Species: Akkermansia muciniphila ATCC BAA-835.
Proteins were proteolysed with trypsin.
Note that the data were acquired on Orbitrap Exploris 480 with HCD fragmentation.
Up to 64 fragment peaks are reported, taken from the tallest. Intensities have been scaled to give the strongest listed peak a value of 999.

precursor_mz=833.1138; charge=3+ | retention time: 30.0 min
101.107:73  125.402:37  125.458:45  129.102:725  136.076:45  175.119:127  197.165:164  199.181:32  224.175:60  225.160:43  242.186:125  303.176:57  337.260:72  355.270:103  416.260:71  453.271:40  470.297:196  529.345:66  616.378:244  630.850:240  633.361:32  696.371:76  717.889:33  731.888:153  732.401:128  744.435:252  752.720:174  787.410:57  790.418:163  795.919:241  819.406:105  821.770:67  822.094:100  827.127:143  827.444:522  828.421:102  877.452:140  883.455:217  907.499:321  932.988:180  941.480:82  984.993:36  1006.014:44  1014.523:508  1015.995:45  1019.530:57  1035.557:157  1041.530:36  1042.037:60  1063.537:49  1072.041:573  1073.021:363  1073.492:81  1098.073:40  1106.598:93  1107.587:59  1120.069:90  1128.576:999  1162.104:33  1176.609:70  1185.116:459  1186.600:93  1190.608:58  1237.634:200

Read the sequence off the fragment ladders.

Precursor m/z 833.1138, charge 3+, neutral mass 2496.320 Da.

Reading the y ions from the C-terminus, with water plus a proton (19.018) as the start:
y1 175.119: +156.101 = R
y2 303.176: +128.057 = Q
y3 416.260: +113.084 = L/I
y4 529.345: +113.085 = L/I
y5 616.378: +87.033 = S
y6 744.435: +128.057 = Q
y7 907.499: +163.064 = Y
y8 1035.557: +128.058 = Q
y9 1106.598: +71.041 = A
y10 1237.634: +131.036 = M
Gap from the last y ion to MH+: 1259.69 = a gap of unknown composition

Reading from the N-terminal end, the b series starts at a proton (1.007):
b2 242.186: +241.179 = a gap, perhaps K + L/I
b3 355.270: +113.084 = L/I
b4 470.297: +115.027 = D
b5 633.361: +163.064 = Y

Between the cleavages of b 633.361 and y 1237.634, by the precursor mass: 627.34 = a gap of unknown composition

Partial sequence: {241.179}LDY{627.34}MAQYQSLLQR. L = Leu or Ile.

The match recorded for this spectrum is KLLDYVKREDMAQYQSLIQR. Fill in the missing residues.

Gap 241.179 -> KL (241.179)
Gap 627.34 -> VKRED (627.334)
Peptide mass: 2496.316 Da (calculated).

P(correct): 99%
Annotation:
1128.576 y_18^2+
1072.041 y_17^2+
827.444 prec-17^3+
1014.523 y_16^2+
1185.116 y_19^2+
907.499 y_7
744.435 y_6
616.378 y_5
795.919 b_13^2+
630.850 b_10^2+
883.455 y_14^2+
1237.634 y_10
470.297 b_4
932.988 y_15^2+
752.720 y_18^3+
790.418 y_19^3+
1035.557 y_8
731.888 b_12^2+
877.452 b_14^2+
175.119 y_1
242.186 b_2
819.406 y_13^2+
355.270 b_3
1106.598 y_9
1120.069 y_18-17^2+
941.480 b_15^2+
696.371 b_11^2+
101.107 a_1
337.260 b_3-18
416.260 y_3
1176.609 y_19-17^2+
529.345 y_4
1042.037 b_17^2+ isotope
224.175 b_2-18
303.176 y_2
787.410 b_13-17^2+
136.076 imm(Y)
1006.014 y_16-17^2+
225.160 b_2-17
1098.073 b_18^2+
453.271 b_4-17
1041.530 b_17^2+
984.993 b_16^2+
1162.104 b_19^2+
633.361 b_5